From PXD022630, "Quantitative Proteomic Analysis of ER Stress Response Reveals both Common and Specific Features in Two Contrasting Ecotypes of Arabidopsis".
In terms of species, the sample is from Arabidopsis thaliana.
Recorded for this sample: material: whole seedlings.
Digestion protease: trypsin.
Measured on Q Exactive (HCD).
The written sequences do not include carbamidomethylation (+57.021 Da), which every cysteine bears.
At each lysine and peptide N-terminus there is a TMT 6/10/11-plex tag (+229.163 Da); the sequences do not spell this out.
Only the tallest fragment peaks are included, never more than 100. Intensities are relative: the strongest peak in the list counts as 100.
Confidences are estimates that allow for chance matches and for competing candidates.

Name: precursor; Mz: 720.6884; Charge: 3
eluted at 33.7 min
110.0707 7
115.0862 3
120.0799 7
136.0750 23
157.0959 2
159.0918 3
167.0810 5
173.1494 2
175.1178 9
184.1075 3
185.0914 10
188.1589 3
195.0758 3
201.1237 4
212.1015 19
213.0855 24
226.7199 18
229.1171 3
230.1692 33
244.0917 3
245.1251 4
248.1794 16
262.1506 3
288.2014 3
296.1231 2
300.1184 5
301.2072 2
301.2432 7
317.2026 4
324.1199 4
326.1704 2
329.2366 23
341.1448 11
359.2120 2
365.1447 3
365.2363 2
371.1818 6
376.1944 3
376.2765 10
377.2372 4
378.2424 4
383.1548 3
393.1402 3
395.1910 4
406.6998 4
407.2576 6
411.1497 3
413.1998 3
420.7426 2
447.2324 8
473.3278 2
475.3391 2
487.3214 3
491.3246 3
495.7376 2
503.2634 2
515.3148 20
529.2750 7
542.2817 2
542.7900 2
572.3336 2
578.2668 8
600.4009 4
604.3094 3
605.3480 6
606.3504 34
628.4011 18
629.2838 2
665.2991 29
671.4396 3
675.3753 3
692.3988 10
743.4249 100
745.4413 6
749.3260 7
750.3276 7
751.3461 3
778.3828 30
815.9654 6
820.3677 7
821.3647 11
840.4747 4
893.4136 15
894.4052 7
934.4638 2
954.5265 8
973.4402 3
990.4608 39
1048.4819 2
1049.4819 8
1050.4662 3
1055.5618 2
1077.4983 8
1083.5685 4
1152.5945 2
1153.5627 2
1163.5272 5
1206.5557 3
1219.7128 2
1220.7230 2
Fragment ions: {"175.1178": "y(1)", "262.1506": "y(2)", "376.1944": "y(3)", "447.2324": "y(4)", "578.2668": "y(5)", "665.2991": "y(6)", "778.3828": "y(7)", "893.4136": "y(8)", "990.4608": "y(9)", "495.7376": "y(9)++", "1077.4983": "y(10)", "1206.5557": "y(11)", "329.2366": "b(1)", "515.3148": "b(2)", "628.4011": "b(3)", "743.4249": "b(4)", "840.4747": "b(5)", "954.5265": "b(6)", "1083.5685": "b(7)", "245.1251": "y(2)-NH3", "973.4402": "y(9)-NH3", "1152.5945": "b(8)-H2O", "1153.5627": "b(8)-NH3", "301.2432": "a(1)", "487.3214": "a(2)", "600.4009": "a(3)", "1055.5618": "a(7)", "157.0959": "int(SP-CO)", "167.0810": "int(SP-H2O)", "184.1075": "int(PN-CO)", "185.0914": "int(SP)", "201.1237": "int(IS)", "212.1015": "int(PN)", "213.0855": "int(DP)", "229.1171": "int(LD)", "244.0917": "int(NE)", "300.1184": "int(SPD)", "326.1704": "int(LDP)", "341.1448": "int(PNE)", "413.1998": "int(SPDI)", "159.0918": "immonium W", "230.1692": "intact tag", "894.4052": "y(8) 13C"}
Peptide: VWLDPNESPDISMANSR
Confidence: high, 99%
PTMs: only the fixed ones
Theoretical neutral mass: 2159.0520 Da
Precursor mass error: -4.0 ppm
Bond coverage: 16 of 16
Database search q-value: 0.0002
Measured neutral mass: 2159.043 Da
Order not fixed by the main ion series: none